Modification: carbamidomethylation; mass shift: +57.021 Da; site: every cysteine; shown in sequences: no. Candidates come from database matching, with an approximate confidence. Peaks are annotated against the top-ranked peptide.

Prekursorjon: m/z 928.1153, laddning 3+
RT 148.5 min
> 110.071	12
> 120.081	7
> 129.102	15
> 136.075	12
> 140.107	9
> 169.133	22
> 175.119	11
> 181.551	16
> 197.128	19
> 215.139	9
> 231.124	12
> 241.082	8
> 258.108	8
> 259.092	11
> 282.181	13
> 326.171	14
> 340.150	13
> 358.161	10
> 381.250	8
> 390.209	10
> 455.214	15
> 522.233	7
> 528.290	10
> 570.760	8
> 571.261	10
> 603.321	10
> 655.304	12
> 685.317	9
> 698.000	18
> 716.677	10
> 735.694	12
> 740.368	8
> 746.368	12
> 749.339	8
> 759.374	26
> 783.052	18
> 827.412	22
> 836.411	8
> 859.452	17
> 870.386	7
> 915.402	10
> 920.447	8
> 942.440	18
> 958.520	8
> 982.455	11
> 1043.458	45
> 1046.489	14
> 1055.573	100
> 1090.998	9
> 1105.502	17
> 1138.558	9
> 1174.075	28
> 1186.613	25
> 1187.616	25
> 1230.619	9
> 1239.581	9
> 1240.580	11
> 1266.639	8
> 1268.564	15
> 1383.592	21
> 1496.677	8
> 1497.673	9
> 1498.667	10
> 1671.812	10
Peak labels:
mz,ion
175.119,y1+ +R
746.368,y5+
859.452,y6+ +L
958.520,y7+ +V
1055.573,y8+ +P
528.290,y8++
1186.613,y9+ +M
915.402,b7+
1043.458,b8+ +Q
522.233,b8++
570.760,b9++ +P
1239.581,b10+ +V
1497.673,b12+ +EE
749.339,b12++
1240.580,y20-NH3++
326.171,internal PVE
340.150,internal VEE-H2O
358.161,internal VEE
455.214,internal PVEE
110.071,imm. H
136.075,imm. Y
571.261,b9++ isotope
1187.616,y9+ isotope
1498.667,b12+ isotope
First choice: VWAHYEEQPVEEVMPVLEEK[Propionyl]ER
Certainty: probable
Modifications: propionylation on K20
Molecular formula: C125H188N30O40S
Calculated monoisotopic mass: 2781.3320 Da
Matched intensity: 45%
Bonds covered: 11 of 21
Organism: Homo sapiens
Order not fixed by the main ion series: V1-E7, E18-E21

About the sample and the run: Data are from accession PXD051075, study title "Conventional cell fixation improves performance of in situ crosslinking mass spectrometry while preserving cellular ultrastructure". Organisms in this study: Escherichia coli and Homo sapiens. The sample: strain: A549; material: cells; treatment: no fixation; dose: 1 mM labeling reagent; time: 30 min labeling; medium: Ham's F-12K with 10% FBS. Proteolysis was carried out with trypsin. Acquisition: HCD on Orbitrap Eclipse.